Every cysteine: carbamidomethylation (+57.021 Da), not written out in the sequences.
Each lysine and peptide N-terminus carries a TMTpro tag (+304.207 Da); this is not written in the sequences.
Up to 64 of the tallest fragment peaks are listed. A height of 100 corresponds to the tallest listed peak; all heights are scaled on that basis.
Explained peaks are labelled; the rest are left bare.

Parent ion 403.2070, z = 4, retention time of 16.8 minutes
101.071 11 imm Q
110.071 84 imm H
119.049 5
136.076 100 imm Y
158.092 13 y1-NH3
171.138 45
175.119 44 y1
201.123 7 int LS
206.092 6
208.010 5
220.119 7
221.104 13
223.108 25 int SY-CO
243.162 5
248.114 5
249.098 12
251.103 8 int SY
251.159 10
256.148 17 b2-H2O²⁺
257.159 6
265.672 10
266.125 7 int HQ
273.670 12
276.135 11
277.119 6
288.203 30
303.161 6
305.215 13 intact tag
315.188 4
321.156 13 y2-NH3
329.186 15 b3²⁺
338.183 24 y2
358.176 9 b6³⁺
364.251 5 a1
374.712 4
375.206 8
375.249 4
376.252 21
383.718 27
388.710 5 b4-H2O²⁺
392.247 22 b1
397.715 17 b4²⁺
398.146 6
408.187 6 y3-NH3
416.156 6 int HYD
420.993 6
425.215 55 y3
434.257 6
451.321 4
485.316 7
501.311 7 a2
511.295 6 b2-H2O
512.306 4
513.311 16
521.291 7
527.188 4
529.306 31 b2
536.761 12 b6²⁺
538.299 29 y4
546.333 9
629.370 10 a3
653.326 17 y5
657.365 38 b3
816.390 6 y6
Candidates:
1. SHQHYDLSYR [0.99]
Precursor mass error: +1.2 ppm
Share of listed intensity explained: 67%
Bonds covered: 9 of 9
Order not shown by the fragments: none

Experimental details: This sample is of Mus musculus origin. Heart tissue was minced, homogenized and lysed in 9 M urea, 50 mM Tris pH 8 with phosphatase and protease inhibitors. LC-MS/MS was run on an Orbitrap Fusion Lumos. Peptides were produced with trypsin as the protease. Fragment spectra were generated by HCD and measured on Orbitrap Fusion Lumos.